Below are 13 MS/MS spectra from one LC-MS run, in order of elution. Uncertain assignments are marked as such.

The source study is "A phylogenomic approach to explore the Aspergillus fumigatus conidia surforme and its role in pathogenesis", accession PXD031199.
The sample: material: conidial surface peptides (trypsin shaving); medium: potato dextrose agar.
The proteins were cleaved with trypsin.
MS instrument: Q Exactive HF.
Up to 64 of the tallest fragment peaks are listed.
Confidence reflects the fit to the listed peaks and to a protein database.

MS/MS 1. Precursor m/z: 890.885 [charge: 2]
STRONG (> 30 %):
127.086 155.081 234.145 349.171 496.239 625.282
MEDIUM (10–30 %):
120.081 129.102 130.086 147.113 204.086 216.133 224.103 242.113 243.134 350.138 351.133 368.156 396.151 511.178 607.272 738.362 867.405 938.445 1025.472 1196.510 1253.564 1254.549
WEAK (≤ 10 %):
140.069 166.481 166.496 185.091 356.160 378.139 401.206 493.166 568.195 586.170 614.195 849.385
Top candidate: GPSGNDGGNSAEIEFDSK (confidence 99%)
Molecular formula: C72H109N21O32
Intensity explained: 81%
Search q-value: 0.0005
Observed mass: 1779.755 Da
Peak assignments:
imm F 120.08
a2 127.09
y1-18 129.10
y1-17 130.09
y1 147.11
b2 155.08
int PS 185.09
y2-18 216.13
b3-18 224.10
y2 234.15
b3 242.11
int EI 243.13
y3 349.17
b5-17 396.15
y4 496.24
b6-17 511.18
b7-17 568.20
y5-18 607.27
y5 625.28
y6 738.36
y7 867.41
y8 938.45
y9 1025.47
y12 1253.56

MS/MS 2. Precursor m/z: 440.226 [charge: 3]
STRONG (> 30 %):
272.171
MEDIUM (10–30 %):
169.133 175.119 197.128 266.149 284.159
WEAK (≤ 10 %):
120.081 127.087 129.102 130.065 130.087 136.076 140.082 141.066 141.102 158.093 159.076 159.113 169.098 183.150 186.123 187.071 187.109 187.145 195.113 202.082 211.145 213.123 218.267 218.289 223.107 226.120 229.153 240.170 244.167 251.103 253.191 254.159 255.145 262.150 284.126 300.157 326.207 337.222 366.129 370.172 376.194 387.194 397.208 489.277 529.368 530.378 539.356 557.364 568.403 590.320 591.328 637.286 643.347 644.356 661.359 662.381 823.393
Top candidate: DAIPVSVSYDPR (confidence 99%)
Molecular formula: C58H91N15O20
Intensity explained: 76%
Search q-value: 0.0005
Observed mass: 1317.656 Da
Peak assignments:
imm Y 136.08
y1-17 158.09
a2 159.08
int VS-28 159.11
int VS-18 169.10
int PV-28 169.13
y1 175.12
int IP-28 183.15
b2 187.07
int VS 187.11
int PV 197.13
int IP 211.15
int SY-28 223.11
int SY 251.10
y2-18 254.16
y2-17 255.15
int PVS-18 266.15
y2 272.17
int PVS 284.16
b3 300.16
int SYD 366.13
y3-17 370.17
y3 387.19
b4 397.21
y7 823.39

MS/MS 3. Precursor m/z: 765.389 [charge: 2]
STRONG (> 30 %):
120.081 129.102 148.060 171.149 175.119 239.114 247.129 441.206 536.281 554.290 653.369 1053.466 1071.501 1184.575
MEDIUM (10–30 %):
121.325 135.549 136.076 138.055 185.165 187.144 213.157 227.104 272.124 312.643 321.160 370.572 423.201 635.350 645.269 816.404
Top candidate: no peptide assigned
Observed mass: 1528.763 Da

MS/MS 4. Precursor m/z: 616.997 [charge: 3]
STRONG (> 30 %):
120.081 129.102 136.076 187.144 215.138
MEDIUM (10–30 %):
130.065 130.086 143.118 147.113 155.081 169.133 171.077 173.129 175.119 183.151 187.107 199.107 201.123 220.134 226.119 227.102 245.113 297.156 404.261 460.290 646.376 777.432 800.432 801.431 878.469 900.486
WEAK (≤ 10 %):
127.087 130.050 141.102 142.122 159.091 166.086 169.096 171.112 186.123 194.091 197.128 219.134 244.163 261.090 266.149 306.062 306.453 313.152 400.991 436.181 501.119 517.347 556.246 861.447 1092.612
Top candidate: TLAPGTSETLTMEITRK (confidence 98%)
Molecular formula: C78H137N21O28S
Intensity explained: 38%
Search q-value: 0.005
Observed mass: 1847.969 Da
Peak assignments:
y1-18 129.10
y1-17 130.09
y1 147.11
a2 187.14
b2-18 197.13
b2 215.14
int APG 226.12
y3 404.26
y4 517.35
y5 646.38
y6 777.43
y7-17 861.45
y7 878.47
y9 1092.61

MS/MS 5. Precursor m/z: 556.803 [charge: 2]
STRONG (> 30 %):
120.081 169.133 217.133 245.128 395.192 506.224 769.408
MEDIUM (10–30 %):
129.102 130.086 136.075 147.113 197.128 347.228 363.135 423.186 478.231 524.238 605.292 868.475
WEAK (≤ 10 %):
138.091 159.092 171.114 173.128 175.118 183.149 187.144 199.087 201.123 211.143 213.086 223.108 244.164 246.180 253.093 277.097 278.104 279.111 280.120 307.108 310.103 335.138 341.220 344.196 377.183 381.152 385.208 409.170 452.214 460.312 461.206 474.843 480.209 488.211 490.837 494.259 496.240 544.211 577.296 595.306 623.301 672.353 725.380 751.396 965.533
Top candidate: unknown
Observed mass: 1111.591 Da

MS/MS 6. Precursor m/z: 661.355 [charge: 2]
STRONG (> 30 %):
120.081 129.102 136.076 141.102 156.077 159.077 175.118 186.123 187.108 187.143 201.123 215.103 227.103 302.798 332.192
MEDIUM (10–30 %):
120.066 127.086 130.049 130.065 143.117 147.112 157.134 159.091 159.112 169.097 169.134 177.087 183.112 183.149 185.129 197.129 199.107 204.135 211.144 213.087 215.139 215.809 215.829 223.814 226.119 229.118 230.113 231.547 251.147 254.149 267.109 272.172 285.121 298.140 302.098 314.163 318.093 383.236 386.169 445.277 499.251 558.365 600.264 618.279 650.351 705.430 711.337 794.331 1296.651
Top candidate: VSDDSIFLLGAGK (confidence 90%)
Molecular formula: C59H96N14O20
Intensity explained: 31%
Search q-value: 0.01
Observed mass: 1320.695 Da
Peak assignments:
imm F 120.08
y1-18 129.10
y1 147.11
a2 159.11
b2-18 169.10
y2-18 186.12
b2 187.11
y2 204.14
int SDD 318.09
y4 332.19
y5 445.28
y6 558.37
y7 705.43

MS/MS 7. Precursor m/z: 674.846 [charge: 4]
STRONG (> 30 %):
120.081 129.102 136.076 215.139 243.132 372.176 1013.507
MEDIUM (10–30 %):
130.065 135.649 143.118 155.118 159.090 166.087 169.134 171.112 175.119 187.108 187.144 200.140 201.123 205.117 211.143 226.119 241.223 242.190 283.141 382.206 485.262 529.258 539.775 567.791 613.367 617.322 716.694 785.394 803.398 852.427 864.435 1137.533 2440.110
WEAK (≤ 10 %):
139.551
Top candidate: LEELKGDLDPKDIFHNPQGVM(ox)VVS (confidence 90%)
Molecular formula: C119H190N30O39S
Intensity explained: 46%
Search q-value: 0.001
Observed mass: 2695.355 Da
Peak assignments:
imm F 120.08
y2-18 187.11
y2 205.12
a2 215.14
int PQ 226.12
b2 243.13
b3 372.18
int PQGV 382.21
b4 485.26
b5 613.37
b7 785.39
b23^3 864.44
b9 1013.51

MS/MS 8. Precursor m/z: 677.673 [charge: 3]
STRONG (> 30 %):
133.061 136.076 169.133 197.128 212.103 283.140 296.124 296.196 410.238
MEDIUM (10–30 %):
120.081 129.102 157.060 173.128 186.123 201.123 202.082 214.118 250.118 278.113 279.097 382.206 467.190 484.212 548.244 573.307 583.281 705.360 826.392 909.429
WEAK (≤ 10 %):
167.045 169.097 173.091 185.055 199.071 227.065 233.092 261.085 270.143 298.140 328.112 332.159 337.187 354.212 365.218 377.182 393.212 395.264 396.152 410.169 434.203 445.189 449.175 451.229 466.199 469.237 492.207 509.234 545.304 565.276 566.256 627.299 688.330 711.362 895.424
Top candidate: SNPNAVSLEDTVVPVVNYN (confidence 90%)
Molecular formula: C88H139N23O32
Intensity explained: 52%
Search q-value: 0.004
Observed mass: 2029.997 Da
Peak assignments:
y1 133.06
imm Y 136.08
b2-17 185.06
b2 202.08
y2-18 278.11
y2-17 279.10
int PNA 283.14
y2 296.12
int VVP 296.20
int VNY 377.18
int PNAV 382.21
int VVPV 395.26
b4-17 396.15
y3 410.17
int PVVN 410.24
int SLED 445.19
b5-18 466.20
b5-17 467.19
int PNAVS 469.24
b5 484.21
y4-17 492.21
y4 509.23
b6-18 565.28
b6-17 566.26
b6 583.28
y6-17 688.33
y6 705.36
b9-17 895.42

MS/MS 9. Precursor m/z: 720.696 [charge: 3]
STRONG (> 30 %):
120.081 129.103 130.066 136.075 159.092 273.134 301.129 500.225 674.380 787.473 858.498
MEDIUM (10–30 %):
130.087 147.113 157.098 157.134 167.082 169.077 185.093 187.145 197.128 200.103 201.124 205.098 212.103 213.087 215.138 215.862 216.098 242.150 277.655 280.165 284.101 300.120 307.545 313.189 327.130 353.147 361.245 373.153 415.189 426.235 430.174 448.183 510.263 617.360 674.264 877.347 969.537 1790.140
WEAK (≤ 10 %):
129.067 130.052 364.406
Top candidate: NWEGFGADPSLQAIGGAQTIK (confidence 90%)
Molecular formula: C96H146N26O31
Intensity explained: 68%
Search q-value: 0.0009
Observed mass: 2159.066 Da
Peak assignments:
imm F 120.08
int GA 129.07
y1-18 129.10
y1-17 130.09
y1 147.11
int PS-28 157.10
imm W 159.09
int PS-18 167.08
int PS 185.09
int TI-28 187.15
int TI-18 197.13
int QA 200.10
int SL 201.12
int GF 205.10
int DP 213.09
int TI 215.14
int LQ 242.15
a2 273.13
b2-17 284.10
int DPS 300.12
b2 301.13
int LQA 313.19
y3 361.25
int WEG 373.15
int PSLQ 426.24
b3 430.17
y6 617.36
b6-17 674.26
y7 674.38
y8 787.47
y9 858.50
b8 877.35
y10-17 969.54

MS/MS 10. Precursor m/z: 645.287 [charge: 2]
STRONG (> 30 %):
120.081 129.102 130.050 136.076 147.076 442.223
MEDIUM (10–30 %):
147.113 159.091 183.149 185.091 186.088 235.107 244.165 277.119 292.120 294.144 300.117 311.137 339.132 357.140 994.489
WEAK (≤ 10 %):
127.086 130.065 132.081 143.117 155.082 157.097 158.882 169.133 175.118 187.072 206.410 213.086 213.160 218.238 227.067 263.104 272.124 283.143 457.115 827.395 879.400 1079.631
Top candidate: none found
Observed mass: 1288.559 Da

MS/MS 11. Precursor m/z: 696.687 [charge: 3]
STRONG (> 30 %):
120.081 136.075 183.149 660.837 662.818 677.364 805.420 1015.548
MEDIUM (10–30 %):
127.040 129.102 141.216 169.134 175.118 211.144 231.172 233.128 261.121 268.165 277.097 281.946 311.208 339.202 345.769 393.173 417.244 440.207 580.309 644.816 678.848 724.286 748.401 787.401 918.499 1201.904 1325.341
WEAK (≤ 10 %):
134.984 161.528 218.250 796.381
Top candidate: FGSEYGTFLAPLGAPYIER (confidence 90%)
Molecular formula: C99H142N22O28
Intensity explained: 66%
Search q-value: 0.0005
Observed mass: 2087.039 Da
Peak assignments:
imm F 120.08
imm Y 136.08
y1 175.12
int PL-28 183.15
int PL 211.14
int PY-28 233.13
int PY 261.12
int PLG 268.17
int APLG 339.20
y3 417.24
y4 580.31
y5 677.36
b7-18 724.29
y6 748.40
y7-18 787.40
y7 805.42
y8 918.50
y9 1015.55

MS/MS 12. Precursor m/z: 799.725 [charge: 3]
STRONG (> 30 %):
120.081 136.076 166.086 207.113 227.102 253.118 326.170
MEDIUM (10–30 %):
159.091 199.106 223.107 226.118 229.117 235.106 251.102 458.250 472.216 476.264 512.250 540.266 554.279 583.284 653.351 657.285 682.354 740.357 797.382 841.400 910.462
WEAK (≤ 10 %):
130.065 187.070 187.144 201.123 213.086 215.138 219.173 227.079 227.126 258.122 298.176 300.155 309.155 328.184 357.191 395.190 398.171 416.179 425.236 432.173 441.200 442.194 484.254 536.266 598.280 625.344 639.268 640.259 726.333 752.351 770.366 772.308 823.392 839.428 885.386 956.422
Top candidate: not identified
Observed mass: 2396.153 Da

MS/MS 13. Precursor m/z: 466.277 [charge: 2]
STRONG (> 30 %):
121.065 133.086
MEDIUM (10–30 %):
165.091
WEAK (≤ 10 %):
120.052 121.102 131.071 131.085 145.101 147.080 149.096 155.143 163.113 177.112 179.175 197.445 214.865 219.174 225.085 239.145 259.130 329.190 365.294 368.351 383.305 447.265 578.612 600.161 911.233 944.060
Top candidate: not identified
Observed mass: 930.539 Da